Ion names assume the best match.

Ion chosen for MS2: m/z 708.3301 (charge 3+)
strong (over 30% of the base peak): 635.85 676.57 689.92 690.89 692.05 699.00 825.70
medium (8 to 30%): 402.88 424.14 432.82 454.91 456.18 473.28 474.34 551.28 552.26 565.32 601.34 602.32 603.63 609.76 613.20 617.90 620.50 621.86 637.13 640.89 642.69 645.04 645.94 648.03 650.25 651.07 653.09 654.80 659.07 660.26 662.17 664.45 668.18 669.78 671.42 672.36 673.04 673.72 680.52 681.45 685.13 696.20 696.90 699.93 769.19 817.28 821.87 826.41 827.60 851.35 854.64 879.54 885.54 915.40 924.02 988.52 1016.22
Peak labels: y13^2 = 825.70, b5 = 473.28, y5 = 664.45, y4 = 551.28, y7 = 879.54, b16^2 = 915.40, b5 iso1 = 474.34
Sequence: ATSNVFAM[Dioxidation]FDQSQIQEFK
Est. probability: 0.35
Other possibilities: something else (0.65)
Measured neutral mass: 2121.968 Da

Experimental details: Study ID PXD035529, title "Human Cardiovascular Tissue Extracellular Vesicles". Conditions of this sample: organism: Homo sapiens; material: carotid artery tissue extracellular vesicles. Digestion protease: trypsin. MS instrument: Orbitrap Fusion Lumos | fragmentation: CID. Expect fragment mass errors of up to 0.5 m/z.